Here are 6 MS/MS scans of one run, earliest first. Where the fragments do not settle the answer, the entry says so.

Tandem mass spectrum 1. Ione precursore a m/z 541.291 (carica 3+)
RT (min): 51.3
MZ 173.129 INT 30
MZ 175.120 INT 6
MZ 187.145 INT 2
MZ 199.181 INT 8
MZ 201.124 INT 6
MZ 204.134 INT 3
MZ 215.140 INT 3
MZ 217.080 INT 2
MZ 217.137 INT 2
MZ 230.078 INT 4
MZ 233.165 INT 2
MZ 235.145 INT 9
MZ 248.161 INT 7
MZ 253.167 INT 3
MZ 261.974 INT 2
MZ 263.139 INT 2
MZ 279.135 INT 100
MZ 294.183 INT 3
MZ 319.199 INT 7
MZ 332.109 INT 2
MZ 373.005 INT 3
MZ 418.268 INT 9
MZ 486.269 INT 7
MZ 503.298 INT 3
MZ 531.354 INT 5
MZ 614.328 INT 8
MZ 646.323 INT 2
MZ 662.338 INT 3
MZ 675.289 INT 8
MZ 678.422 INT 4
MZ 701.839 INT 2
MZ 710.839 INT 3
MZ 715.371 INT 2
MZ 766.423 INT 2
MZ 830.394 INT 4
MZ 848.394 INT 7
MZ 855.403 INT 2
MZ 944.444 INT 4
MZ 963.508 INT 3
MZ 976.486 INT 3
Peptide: IRSEQTN(+0.98)NFIVATK
Posterior probability: 80%
Other possibilities: IRSEQTNN(+0.98)FIVATK [20%]
These differ only in where the modification sits.
Protein match: Stathmin (692907, A0A8R2C7C4)
What each peak is (best match): 418.27 y4, 614.33 b5, 319.20 y3, 248.16 y2, 486.27 b4, 201.12 y4-NH3^2, 531.35 y5, 678.42 y6, 830.39 b7, 944.44 b8, 253.17 b2-NH3, 715.37 b6

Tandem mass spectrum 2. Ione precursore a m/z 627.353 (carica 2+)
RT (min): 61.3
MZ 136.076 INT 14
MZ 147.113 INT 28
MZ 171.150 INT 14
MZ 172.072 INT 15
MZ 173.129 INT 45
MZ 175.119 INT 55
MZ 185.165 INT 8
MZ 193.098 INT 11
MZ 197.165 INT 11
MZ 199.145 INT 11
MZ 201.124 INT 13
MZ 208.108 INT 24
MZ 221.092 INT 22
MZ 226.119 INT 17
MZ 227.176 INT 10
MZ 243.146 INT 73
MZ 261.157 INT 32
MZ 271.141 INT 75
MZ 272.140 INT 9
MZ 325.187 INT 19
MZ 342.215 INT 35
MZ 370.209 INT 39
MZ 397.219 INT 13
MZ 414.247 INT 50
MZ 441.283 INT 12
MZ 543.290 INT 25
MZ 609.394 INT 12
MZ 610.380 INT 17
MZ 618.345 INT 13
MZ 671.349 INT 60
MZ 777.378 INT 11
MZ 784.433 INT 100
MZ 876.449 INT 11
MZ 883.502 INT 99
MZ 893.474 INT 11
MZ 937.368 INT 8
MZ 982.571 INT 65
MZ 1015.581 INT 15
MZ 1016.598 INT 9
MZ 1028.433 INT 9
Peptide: GGGVVVLQEPAAR picked at isotope +1
Posterior probability: 90%
Cleavages seen: 8 of 12
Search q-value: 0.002
Protein match: Uncharacterized protein (A0A8R2C9N6)
Residues the ladder does not order: P10-A12
What each peak is: 784.43 y7, 883.50 y8, 271.14 b4, 243.15 a4, 982.57 y9, 671.35 y6, 175.12 y1, 414.25 y4, 370.21 b5, 342.22 a5, 543.29 y5, 172.07 b3, 171.15 VV-CO internal, 618.35 parent-NH3^2, 397.22 y4-NH3, 199.15 VV internal

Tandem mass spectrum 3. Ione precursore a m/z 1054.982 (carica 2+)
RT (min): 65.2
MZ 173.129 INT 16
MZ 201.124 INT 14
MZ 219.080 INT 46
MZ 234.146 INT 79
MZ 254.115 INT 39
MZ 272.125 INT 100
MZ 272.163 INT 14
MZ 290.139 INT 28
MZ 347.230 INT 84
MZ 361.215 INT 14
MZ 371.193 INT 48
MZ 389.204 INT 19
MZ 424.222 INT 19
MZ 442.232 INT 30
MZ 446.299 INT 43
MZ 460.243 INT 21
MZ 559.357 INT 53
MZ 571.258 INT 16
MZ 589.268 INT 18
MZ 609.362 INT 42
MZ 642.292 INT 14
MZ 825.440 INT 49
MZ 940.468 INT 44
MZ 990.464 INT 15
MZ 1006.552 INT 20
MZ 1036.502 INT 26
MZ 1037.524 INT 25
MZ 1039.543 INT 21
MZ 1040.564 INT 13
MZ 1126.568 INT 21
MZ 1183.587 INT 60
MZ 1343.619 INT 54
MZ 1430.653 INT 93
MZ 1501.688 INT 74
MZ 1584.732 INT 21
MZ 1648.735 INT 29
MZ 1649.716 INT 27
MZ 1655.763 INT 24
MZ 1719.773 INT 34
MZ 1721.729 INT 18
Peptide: TSTVAM(+15.99)ASC(+57.02)GSVDSEYVLSK picked at isotope +1
Posterior probability: 99%
Cleavages seen: 15 of 19
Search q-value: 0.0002
Protein match: C-type lectin domain-containing protein (101736745, A0A8R2AI98)
Residues the ladder does not order: T1-T3, S14-E15, S19-K20
What each peak is: 272.13 b3-H2O, 1430.65 y13, 347.23 y3, 234.15 y2, 1501.69 y14, 1183.59 y11, 1343.62 y12, 825.44 y7, 371.19 b4-H2O, 219.08 AM(+15.99) internal, 940.47 y8, 446.30 y4, 609.36 y5, 1719.77 y16, 442.23 b5-H2O, 1648.74 y15, 290.14 b3, 1655.76 y16-CH4SO, 1126.57 y10, 460.24 b5, 1584.73 y15-CH4SO, 1039.54 y9, 389.20 b4, 589.27 b6-H2O, 173.13 TV-CO internal, 201.12 TV internal, 272.16 TVA internal

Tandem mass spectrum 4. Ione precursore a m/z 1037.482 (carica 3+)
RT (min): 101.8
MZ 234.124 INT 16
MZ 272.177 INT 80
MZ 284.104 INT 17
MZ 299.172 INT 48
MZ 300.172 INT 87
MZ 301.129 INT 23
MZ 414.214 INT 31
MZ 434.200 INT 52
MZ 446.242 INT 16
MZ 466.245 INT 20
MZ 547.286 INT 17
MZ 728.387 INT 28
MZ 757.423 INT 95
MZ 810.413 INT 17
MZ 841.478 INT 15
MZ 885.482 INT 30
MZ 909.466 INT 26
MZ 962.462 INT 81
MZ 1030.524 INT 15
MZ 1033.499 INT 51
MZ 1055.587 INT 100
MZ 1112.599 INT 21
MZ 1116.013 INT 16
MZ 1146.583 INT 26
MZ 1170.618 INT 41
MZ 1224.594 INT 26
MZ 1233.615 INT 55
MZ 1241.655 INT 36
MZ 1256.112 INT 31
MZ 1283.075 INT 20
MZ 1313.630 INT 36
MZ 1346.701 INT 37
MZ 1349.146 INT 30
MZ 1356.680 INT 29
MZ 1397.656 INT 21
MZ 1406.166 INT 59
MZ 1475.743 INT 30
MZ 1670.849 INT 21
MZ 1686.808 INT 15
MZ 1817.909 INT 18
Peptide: AINFVGNYWQDN(+0.98)ADLYGEEVTKDYQR picked at isotope +1
Posterior probability: 70%
Other possibilities: AINFVGNYWQ(+0.98)DNADLYGEEVTKDYQR picked at isotope +1 [15%]; AINFVGN(+0.98)YWQDNADLYGEEVTKDYQR picked at isotope +1 [5%]
What each peak is (best match): 1406.17 y23^2, 299.17 b3, 1224.59 y10, 909.47 y7, 1283.08 y21^2, 466.25 y3, 810.41 y6, 446.24 b4, 1116.01 y18^2, 1686.81 y14

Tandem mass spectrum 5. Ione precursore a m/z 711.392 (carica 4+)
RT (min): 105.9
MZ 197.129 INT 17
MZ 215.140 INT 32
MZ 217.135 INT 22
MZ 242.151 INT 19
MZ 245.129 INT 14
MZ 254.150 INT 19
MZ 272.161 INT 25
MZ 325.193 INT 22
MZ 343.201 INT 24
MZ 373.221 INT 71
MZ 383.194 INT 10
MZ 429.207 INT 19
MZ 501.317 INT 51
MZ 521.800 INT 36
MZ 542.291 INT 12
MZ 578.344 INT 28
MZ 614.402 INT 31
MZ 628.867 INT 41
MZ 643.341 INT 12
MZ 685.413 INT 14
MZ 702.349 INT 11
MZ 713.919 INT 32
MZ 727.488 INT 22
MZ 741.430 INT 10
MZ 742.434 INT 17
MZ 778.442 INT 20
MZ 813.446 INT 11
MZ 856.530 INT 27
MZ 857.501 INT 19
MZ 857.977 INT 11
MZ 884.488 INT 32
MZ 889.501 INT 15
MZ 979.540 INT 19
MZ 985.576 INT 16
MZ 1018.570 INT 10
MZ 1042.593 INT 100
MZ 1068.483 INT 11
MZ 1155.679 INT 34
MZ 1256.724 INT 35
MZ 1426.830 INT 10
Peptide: AGLTLNDKAPFSAEGLTLGEELIKPTR picked at isotope +1
Posterior probability: 99%
Cleavages seen: 16 of 26
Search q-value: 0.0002
Protein match: Trifunctional purine biosynthetic protein adenosine-3 (A0A8R1WJ54)
Residues the ladder does not order: A1-L3, L5-K8, P10-A13, P25-R27
What each peak is: 1042.59 y9, 373.22 y3, 501.32 y4, 628.87 y11^2, 521.80 y9^2, 1256.72 y11, 1155.68 y10, 215.14 LT internal, 713.92 y13^2, 884.49 b9, 614.40 y5, 578.34 y10^2, 856.53 y7, 272.16 GLT internal, 343.20 b4, 217.14 PF-CO internal, 727.49 y6, 325.19 b4-H2O, 778.44 y14^2, 979.54 y18^2, 254.15 GLT-H2O internal, 242.15 b3, 197.13 LT-H2O internal, 985.58 y8, 245.13 PF internal, 685.41 y12^2, 813.45 b8, 1426.83 y13

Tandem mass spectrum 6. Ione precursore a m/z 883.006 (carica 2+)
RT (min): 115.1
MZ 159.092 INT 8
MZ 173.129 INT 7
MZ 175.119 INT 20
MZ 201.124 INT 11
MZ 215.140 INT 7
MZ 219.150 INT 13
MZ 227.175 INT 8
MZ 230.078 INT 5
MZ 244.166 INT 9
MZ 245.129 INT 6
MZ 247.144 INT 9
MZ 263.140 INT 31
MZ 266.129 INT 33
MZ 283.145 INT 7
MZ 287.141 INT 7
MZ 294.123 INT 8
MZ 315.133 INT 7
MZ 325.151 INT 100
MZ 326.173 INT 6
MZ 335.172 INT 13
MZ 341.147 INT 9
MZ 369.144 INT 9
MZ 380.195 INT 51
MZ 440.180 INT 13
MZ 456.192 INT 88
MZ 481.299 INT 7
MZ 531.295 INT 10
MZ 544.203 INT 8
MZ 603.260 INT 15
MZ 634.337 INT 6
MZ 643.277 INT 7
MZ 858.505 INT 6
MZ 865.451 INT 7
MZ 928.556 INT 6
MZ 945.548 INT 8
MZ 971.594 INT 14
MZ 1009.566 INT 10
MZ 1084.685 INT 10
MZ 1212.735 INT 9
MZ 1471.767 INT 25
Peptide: (+42.01)-YYALQILEQVILTR
Posterior probability: 40%
What each peak is: 175.12 y1, 971.59 y8, 440.18 b3, 1084.69 y9, 1212.74 y10, 341.15 a2, 369.14 b2, 858.51 y7

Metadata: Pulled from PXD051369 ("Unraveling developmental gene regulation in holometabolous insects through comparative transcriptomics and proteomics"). The sample was prepared from Bombyx mori. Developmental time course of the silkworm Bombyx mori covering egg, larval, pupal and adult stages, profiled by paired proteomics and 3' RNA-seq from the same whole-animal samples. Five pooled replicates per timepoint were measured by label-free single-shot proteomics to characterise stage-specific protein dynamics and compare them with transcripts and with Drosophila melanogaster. Sample details: material: whole animal; time: pupa, day 3 post-pupation; stage: pupa. Proteolysis was carried out with trypsin. The measurements used Orbitrap Exploris 480 as the mass spectrometer and HCD for fragmentation.